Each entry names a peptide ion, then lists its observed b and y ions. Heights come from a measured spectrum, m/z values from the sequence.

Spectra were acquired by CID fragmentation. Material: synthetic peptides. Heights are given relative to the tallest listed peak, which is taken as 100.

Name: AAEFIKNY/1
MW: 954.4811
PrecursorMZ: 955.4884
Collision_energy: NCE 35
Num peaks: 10
272.12 2 b3
296.12 4 y2
419.19 45 b4
424.22 42 y3
532.28 75 b5
537.30 17 y4
660.37 15 b6
684.37 19 y5
774.41 100 b7
813.41 11 y6

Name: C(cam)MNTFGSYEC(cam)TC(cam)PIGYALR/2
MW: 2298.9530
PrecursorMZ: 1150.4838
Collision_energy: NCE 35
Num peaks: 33
359.24 10 y3
406.12 5 b3
507.17 5 b4
522.30 9 y4
579.32 61 y5
654.24 7 b5
692.41 4 y6
711.26 3 b6
789.46 100 y7
798.29 3 b7
823.87 1 y14²⁺
897.40 4 y15²⁺
947.93 3 y16²⁺
949.49 44 y8
961.35 5 b8
1004.95 13 y17²⁺
1050.54 27 y9
1070.47 3 y18²⁺
1090.40 11 b9
1210.57 49 y10
1250.43 3 b10
1339.61 48 y11
1351.48 5 b11
1502.68 28 y12
1511.51 13 b12
1589.71 17 y13
1608.56 2 b13
1646.73 56 y14
1721.64 15 b14
1778.66 2 b15
1793.80 14 y15
1894.85 5 y16
1941.73 7 b16

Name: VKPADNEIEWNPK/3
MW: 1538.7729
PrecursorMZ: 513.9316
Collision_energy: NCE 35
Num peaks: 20
228.17 11 b2
244.17 5 y2
337.17 3 y5²⁺
358.21 7 y3
377.69 20 b7²⁺
393.71 32 y6²⁺
396.26 2 b4
434.23 38 b8²⁺
498.75 31 b9²⁺
544.29 34 y4
591.79 5 b10²⁺
608.29 3 y10²⁺
625.33 3 b6
648.81 5 b11²⁺
656.81 66 y11²⁺
673.33 100 y5
720.86 4 y12²⁺
754.37 35 b7
786.41 19 y6
867.46 6 b8

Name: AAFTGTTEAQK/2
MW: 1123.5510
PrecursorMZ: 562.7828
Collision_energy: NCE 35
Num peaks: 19
275.17 2 y2
290.15 9 b3
346.21 11 y3
391.20 24 b4
418.21 2 y8²⁺
448.22 8 b5
475.25 12 y4
491.75 100 y9²⁺
527.26 3 y10²⁺
549.27 5 b6
576.30 12 y5
650.31 4 b7
677.35 20 y6
734.37 62 y7
779.36 4 b8
835.42 42 y8
850.39 4 b9
978.45 11 b10
982.48 9 y9

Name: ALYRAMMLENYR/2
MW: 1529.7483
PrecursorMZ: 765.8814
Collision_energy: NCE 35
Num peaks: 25
338.18 7 y2
348.19 4 b3
419.21 3 b7²⁺
452.23 61 y3
475.75 2 b8²⁺
478.72 2 y7²⁺
504.29 32 b4
514.24 2 y8²⁺
575.33 6 b5
581.27 19 y4
592.29 12 y9²⁺
597.29 2 b10²⁺
673.82 16 y10²⁺
678.83 9 b11²⁺
694.35 29 y5
706.37 22 b6
730.36 13 y11²⁺
825.39 40 y6
837.41 35 b7
950.50 42 b8
956.43 50 y7
1027.47 100 y8
1079.54 98 b9
1193.58 33 b10
1356.64 25 b11

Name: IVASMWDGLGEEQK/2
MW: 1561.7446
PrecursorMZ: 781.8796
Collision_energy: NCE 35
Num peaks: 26
275.17 3 y2
284.20 5 b3
371.23 5 b4
404.21 9 y3
502.27 13 b5
533.26 15 y4
590.28 56 y5
596.77 4 y10²⁺
640.28 4 y11²⁺
675.80 44 y12²⁺
688.35 16 b6
703.36 8 y6
725.34 7 y13²⁺
760.38 58 y7
803.38 23 b7
860.40 6 b8
875.41 45 y8
973.48 27 b9
1030.50 10 b10
1061.49 100 y9
1159.55 15 b11
1192.53 20 y10
1279.56 28 y11
1288.59 7 b12
1350.60 40 y12
1416.65 8 b13

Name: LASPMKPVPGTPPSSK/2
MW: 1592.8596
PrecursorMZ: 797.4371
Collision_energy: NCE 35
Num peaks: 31
272.16 1 b3
321.18 1 y3
369.21 3 b4
418.23 8 y4
483.77 2 y10²⁺
500.25 7 b5
515.28 69 y5
547.81 10 y11²⁺
588.83 2 b12²⁺
613.33 2 y12²⁺
616.33 6 y6
628.35 9 b6
661.86 63 y13²⁺
673.35 2 y7
705.38 52 y14²⁺
724.38 3 b15²⁺
725.40 3 b7
740.90 10 y15²⁺
770.40 72 y8
824.47 21 b8
869.47 2 y9
921.52 1 b9
966.53 100 y10
978.54 3 b10
1079.59 51 b11
1094.62 8 y11
1176.64 2 b12
1225.66 2 y12
1322.71 4 y13
1360.73 2 b14
1447.76 2 b15

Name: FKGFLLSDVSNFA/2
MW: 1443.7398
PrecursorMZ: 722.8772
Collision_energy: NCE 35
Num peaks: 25
237.12 7 y2
276.17 4 b2
351.17 6 y3
397.23 1 b7²⁺
438.20 12 y4
480.26 7 b4
504.28 2 b9²⁺
537.27 20 y5
593.34 33 b5
604.82 16 b11²⁺
649.34 20 y12²⁺
652.29 23 y6
678.35 100 b12²⁺
706.43 67 b6
739.33 14 y7
793.46 14 b7
852.41 25 y8
908.49 35 b8
965.49 16 y9
1007.56 31 b9
1094.59 16 b10
1112.56 7 y10
1169.58 13 y11
1208.63 21 b11
1297.68 2 y12

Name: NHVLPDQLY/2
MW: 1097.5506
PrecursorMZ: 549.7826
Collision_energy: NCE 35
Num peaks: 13
182.08 9 y1
295.17 8 y2
351.18 3 b3
402.70 16 b7²⁺
459.25 100 b8²⁺
464.26 32 b4
492.76 2 y8²⁺
538.25 3 y4
635.30 27 y5
676.34 2 b6
748.39 1 y6
804.40 28 b7
917.48 26 b8

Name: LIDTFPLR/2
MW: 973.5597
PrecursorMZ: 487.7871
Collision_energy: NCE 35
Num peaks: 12
175.12 2 y1
227.18 29 b2
342.20 11 b3
385.26 24 y3
431.25 2 y7²⁺
443.25 10 b4
532.32 15 y4
590.32 11 b5
633.37 13 y5
748.40 100 y6
800.46 1 b7
861.48 2 y7

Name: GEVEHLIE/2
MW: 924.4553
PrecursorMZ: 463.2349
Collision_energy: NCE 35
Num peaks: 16
148.06 26 y1
187.07 6 b2
261.14 5 y2
276.62 2 b5²⁺
286.14 2 b3
370.20 9 y6²⁺
374.23 2 y3
389.71 25 b7²⁺
415.18 2 b4
434.72 2 y7²⁺
511.29 3 y4
552.24 2 b5
640.33 8 y5
665.33 8 b6
739.40 15 y6
778.41 100 b7

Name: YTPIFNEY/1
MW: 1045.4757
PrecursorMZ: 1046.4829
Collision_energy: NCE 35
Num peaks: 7
475.26 2 b4
572.24 8 y4
622.32 7 b5
736.37 5 b6
782.37 100 y6
865.41 20 b7
883.42 2 y7

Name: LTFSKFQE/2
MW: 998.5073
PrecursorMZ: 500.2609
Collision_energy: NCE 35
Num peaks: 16
148.06 2 y1
215.14 35 b2
276.12 2 y2
362.21 2 b3
393.20 19 y6²⁺
423.19 4 y3
426.73 14 b7²⁺
443.72 5 y7²⁺
449.24 4 b4
551.28 6 y4
577.33 3 b5
638.31 23 y5
724.40 8 b6
785.38 100 y6
852.46 17 b7
886.43 7 y7